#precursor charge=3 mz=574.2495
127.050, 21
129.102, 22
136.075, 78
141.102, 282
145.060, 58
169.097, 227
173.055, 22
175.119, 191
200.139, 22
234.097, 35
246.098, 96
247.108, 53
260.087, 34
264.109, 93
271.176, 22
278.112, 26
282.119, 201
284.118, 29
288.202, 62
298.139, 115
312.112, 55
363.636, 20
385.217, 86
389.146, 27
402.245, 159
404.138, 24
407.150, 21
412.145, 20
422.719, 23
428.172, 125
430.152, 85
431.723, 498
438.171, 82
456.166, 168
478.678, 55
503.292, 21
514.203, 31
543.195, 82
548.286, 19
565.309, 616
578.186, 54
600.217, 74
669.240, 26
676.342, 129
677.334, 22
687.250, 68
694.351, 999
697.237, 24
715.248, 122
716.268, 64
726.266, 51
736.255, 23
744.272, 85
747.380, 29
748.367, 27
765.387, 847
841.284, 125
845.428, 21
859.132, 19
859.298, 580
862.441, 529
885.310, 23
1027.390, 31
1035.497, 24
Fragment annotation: 127.050 = b(2)-H2O | 136.075 = imm(Y) | 141.102 = PA-CO internal | 145.060 = b(2) | 169.097 = PA internal | 173.055 = GD internal | 175.119 = y(1) | 260.087 = SGD internal | 264.109 = b(3)-H2O | 271.176 = y(2)-NH3 | 278.112 = YN internal | 282.119 = b(3) | 284.118 = HC(pam)-CO internal | 288.202 = y(2) | 298.139 = PAE internal | 312.112 = HC(pam) internal | 363.636 = b(8)-H2O^2+ | 385.217 = y(3)-NH3 | 402.245 = y(3) | 422.719 = y(7)-H2O^2+ | 428.172 = a(4) | 430.152 = b(9)^2+ | 431.723 = y(7)^2+ | 456.166 = b(4) | 478.678 = b(10)^2+ | 514.203 = b(11)^2+ | 543.195 = b(5) | 548.286 = y(4)-NH3 | 565.309 = y(4) | 600.217 = b(6) | 669.240 = b(7)-H2O | 676.342 = y(5)-H2O | 687.250 = b(7) | 694.351 = y(5) | 726.266 = b(8)-H2O | 744.272 = b(8) | 747.380 = y(6)-H2O | 748.367 = y(6)-NH3 | 765.387 = y(6) | 841.284 = b(9)-H2O | 859.298 = b(9) | 862.441 = y(7) | 1027.390 = b(11)
Call: GSHC(pam)SGSGDPAEYNLR (0.90)
Chemical formula: C69H105N23O27S
Monoisotopic mass: 1719.7271 Da
Explained intensity: 90%
Bond coverage: 14 of 15
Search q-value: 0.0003
Order not fixed by the main ion series: G1-S2

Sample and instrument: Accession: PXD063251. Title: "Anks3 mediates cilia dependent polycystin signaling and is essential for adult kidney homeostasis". The biological source of the sample is Mus musculus. Recorded for this sample: strain: Pkd1 flox/flox; Pax8rtTA; TetOCre; material: primary kidney cell culture; extract: anti-Anks3 immunoprecipitate, 75 kDa gel band. Protein cleavage by trypsin. Data acquired on Q Exactive Plus.